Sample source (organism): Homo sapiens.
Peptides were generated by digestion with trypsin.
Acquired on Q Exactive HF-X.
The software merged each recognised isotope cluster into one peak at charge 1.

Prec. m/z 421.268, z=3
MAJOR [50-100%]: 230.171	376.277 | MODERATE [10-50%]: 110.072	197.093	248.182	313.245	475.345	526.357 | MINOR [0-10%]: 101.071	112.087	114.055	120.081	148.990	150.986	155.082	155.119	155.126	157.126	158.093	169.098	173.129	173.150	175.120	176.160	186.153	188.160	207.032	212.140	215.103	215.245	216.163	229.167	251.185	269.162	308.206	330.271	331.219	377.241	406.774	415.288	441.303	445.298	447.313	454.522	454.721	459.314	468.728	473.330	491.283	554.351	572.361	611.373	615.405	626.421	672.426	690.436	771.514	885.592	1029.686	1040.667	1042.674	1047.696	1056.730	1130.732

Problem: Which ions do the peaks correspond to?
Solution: 376.277 (y1) | 475.345 (y2) | 690.436 (y5) | 1047.696 (y6) | 114.055 (b1) | 215.103 (b2) | 572.361 (b3) | 615.405 (y4-H2O) | 308.206 (y4-H2O++) | 672.426 (y5-H2O) | 1029.686 (y6-H2O) | 1130.732 (y7-H2O) | 197.093 (b2-H2O) | 554.351 (b3-H2O) | 611.373 (b4-H2O) | 230.171 (whole tag)

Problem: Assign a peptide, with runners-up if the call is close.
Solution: [Acetyl]-ATK[TMT6plex]GGTVK[TMT6plex]
Posterior probability: 0.99